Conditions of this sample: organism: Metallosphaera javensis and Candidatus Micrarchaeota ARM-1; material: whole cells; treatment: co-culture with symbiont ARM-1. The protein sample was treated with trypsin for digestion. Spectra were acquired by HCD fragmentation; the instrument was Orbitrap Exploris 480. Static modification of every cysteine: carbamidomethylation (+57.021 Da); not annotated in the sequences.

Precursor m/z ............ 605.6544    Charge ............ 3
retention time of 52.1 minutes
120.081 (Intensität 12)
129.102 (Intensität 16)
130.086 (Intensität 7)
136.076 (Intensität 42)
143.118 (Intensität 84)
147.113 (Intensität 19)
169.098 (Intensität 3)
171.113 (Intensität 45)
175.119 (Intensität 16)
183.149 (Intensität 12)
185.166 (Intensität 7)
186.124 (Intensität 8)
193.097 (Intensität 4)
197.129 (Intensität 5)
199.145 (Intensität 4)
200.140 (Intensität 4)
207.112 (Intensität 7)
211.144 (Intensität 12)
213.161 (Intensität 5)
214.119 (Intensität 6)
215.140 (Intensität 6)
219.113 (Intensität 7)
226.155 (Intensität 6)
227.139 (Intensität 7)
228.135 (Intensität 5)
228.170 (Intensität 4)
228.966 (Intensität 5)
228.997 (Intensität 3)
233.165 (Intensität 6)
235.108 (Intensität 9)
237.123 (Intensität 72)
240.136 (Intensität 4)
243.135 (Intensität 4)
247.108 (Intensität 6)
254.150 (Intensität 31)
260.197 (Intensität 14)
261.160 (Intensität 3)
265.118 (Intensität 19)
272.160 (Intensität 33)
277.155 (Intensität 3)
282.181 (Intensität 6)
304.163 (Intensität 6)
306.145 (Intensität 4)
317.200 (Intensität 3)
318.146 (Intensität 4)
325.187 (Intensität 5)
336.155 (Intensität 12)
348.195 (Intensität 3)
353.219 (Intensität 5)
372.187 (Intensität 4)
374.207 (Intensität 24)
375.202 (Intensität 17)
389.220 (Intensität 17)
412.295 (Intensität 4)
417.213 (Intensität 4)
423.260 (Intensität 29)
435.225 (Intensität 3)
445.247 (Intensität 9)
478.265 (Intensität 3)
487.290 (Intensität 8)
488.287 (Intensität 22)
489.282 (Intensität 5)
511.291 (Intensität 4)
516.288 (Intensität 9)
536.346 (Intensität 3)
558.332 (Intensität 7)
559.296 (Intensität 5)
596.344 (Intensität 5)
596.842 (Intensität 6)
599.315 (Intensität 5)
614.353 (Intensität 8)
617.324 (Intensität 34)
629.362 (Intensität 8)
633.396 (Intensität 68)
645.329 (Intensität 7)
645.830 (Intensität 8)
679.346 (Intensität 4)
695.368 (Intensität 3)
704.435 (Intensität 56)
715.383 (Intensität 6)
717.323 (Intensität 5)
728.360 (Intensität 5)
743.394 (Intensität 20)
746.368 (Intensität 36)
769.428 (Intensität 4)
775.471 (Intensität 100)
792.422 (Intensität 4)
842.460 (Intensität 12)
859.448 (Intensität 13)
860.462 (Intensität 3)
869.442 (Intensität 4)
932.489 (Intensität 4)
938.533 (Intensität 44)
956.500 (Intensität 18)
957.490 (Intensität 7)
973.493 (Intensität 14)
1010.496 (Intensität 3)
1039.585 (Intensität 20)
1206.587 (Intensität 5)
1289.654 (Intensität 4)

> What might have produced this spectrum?
KVALSDEVNLEELAER (prob. 0.99)

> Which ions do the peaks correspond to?
- y6, 746.368
- y5, 617.324
- y4, 488.287
- b7, 743.394
- b9, 956.500
- y3, 375.202
- y1, 175.119
- y8, 973.493
- y7, 859.448
- b8, 842.460
- b2-NH3, 211.144
- b6, 614.353
- y2, 304.163
- b3-NH3, 282.181
- y5-H2O, 599.315
- y6-H2O, 728.360
- b6-H2O, 596.344
- b2, 228.170
- b4, 412.295

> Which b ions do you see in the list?
b2, b4, b6, b7, b8 and b9.

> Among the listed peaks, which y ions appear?
y1, y2, y3, y4, y5, y6, y7 and y8.